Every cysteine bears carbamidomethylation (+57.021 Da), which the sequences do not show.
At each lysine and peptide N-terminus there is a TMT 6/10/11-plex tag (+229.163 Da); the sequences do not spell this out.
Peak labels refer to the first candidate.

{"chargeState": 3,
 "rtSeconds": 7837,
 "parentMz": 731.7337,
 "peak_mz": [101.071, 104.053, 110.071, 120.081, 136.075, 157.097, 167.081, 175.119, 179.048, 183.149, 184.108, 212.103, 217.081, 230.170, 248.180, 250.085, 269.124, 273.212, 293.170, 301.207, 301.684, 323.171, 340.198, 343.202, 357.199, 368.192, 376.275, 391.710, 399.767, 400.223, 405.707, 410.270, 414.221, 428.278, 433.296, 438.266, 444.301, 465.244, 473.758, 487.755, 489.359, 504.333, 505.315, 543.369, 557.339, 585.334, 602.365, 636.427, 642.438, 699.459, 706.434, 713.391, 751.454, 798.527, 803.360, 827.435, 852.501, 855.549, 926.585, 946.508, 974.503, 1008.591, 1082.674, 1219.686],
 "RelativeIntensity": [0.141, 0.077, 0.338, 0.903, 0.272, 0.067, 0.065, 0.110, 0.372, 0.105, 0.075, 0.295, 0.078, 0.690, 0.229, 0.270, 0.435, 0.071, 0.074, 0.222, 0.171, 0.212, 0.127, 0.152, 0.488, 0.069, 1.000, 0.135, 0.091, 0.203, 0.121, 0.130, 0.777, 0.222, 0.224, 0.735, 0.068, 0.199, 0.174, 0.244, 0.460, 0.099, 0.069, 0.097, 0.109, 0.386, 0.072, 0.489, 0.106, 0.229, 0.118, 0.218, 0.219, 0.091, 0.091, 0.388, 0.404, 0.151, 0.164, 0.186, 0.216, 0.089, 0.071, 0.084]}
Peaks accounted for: 376.275: y1+ | 120.081: F immonium | 414.221: b5++ | 438.266: b2+ | 230.170: cleaved tag | 636.427: y3+ | 357.199: b4++ | 489.359: y2+ | 269.124: PNG internal | 852.501: y5+ | 827.435: b5+ | 585.334: b3+ | 110.071: H immonium | 212.103: PN internal | 487.755: b6++ | 301.207: b1+ | 751.454: y4+ | 713.391: b4+ | 974.503: b6+ | 946.508: a6+ | 101.071: Q immonium | 410.270: a2+ | 405.707: b5-NH3++ | 557.339: a3+ | 1008.591: y7+ | 1219.686: y9+ | 217.081: TD internal | 184.108: PN-CO internal | 293.170: b3++ | 273.212: a1+ | 368.192: PNGV internal | 157.097: GV internal
Top hit: AHFQNFPNGVTDFIK 99%
Cleavages seen: 12 of 14
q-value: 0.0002
Source protein: Transportin-1 (Tnpo1, Q8BFY9)
Location: 86-100
Organism: Mus musculus
Order taken from the database: P7-N8, G9-V10

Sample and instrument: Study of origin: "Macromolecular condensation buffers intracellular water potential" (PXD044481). The sample was obtained from Mus musculus. Conditions of this sample: material: primary lung fibroblasts; tmt channels: control, hypoosmotic, hyperosmotic, low temperature, high temperature (duplicates) mixed in one run. Protease for the digest: trypsin. Instrument = Q Exactive; fragmentation = HCD.